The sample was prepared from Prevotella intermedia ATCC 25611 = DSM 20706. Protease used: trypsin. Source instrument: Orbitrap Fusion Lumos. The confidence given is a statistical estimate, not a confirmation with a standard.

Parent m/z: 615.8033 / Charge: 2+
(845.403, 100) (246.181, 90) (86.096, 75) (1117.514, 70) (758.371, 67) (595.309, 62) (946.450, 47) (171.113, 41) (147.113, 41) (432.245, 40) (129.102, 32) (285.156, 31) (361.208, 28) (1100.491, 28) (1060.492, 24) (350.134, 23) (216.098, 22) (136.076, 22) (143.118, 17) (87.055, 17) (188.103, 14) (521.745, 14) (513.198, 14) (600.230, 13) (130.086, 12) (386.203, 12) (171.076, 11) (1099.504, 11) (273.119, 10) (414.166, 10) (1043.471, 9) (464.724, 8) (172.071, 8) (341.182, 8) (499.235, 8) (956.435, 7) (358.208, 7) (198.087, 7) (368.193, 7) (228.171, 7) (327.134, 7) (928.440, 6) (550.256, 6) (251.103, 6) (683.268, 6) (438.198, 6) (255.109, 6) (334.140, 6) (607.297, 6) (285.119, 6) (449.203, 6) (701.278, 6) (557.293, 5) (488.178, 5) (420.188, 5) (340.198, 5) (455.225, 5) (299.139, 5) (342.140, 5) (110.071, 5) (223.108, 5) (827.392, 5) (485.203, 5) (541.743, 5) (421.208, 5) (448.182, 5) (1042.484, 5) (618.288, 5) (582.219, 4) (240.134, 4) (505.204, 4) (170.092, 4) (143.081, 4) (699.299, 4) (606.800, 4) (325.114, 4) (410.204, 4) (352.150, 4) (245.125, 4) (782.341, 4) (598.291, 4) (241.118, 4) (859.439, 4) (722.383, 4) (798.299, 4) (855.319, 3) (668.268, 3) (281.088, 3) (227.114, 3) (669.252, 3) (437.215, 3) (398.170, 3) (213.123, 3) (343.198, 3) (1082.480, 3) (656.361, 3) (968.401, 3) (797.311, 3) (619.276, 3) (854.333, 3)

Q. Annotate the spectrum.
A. y1 at 147.113 | y2 at 246.181 | y3 at 361.208 | y4 at 432.245 | y5 at 595.309 | y6 at 758.371 | y7 at 845.403 | y8 at 946.450 | y9 at 1060.492 | y10 at 1117.514 | b2 at 171.113 | b3 at 285.156 | b4 at 386.203 | y1-H2O at 129.102 | y1-NH3 at 130.086 | y2-H2O at 228.171 | y3-H2O at 343.198 | y7-H2O at 827.392 | y8-H2O at 928.440 | y8-H2O^2 at 464.724 | y9-H2O at 1042.484 | y9-NH3 at 1043.471 | y9-H2O^2 at 521.745 | y10-H2O at 1099.504 | y10-NH3 at 1100.491 | y10-H2O^2 at 550.256 | b4-H2O at 368.193 | b5-H2O at 455.225 | b6-H2O at 618.288 | b6-NH3 at 619.276 | b7-NH3 at 782.341 | b9-NH3 at 968.401 | a2 at 143.118 | a4 at 358.208 | precursor-H2O^2 at 606.800 | internal GN at 172.071 | internal NT-CO at 188.103 | internal NT-H2O at 198.087 | internal NT at 216.098 | internal SY-CO at 223.108 | internal SY at 251.103 | internal GNT-H2O at 255.109 | internal GNT at 273.119 | internal YY-CO at 299.139 | internal YY at 327.134 | internal TSY-H2O at 334.140 | internal YAD at 350.134 | internal TSY at 352.150 | internal YYA at 398.170 | internal SYY at 414.166 | internal YADV at 449.203 | internal SYYA at 485.203 | internal YYAD at 513.198 | imm L/I at 86.096 | imm N at 87.055 | imm Y at 136.076 | precursor-H2O^2 iso1 at 607.297

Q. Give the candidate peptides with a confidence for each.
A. LGNTSYYADVK (firm)

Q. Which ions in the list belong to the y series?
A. y1, y2, y3, y4, y5, y6, y7, y8, y9 and y10.

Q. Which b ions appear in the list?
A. b2, b3 and b4.